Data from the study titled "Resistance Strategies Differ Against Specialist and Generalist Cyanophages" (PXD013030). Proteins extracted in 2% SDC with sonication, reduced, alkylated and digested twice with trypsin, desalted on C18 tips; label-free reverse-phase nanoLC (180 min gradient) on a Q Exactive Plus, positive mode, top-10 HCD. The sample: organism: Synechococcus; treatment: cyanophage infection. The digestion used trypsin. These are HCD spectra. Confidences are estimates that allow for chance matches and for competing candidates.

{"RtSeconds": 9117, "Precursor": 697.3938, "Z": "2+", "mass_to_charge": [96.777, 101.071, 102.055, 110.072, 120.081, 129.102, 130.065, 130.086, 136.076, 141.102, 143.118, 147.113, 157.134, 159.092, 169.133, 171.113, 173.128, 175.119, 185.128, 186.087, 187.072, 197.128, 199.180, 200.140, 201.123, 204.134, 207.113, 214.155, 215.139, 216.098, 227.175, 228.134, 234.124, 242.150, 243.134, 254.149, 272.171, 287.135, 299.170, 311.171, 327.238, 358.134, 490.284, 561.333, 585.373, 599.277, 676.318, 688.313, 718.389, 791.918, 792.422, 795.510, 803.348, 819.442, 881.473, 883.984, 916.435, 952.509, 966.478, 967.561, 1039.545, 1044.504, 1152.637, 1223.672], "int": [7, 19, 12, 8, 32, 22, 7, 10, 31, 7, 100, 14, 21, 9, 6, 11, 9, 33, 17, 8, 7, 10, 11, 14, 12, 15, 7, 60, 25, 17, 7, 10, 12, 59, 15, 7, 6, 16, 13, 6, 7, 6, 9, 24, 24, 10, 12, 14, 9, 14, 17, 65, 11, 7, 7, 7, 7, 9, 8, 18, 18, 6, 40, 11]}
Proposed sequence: (cam)-LAGQGDPLPLSLR
Estimated probability: 80%
Ions assigned: 175.119 y1, 585.373 y5, 795.510 y7, 967.561 y9, 1152.637 y11, 1223.672 y12, 171.113 b1, 242.150 b2, 299.170 b3, 599.277 b6, 143.118 a1, 214.155 a2, 173.128 internal-LS-CO, 186.087 internal-GQ, 201.123 internal-LS, 358.134 internal-GQGD, 101.071 imm(Q)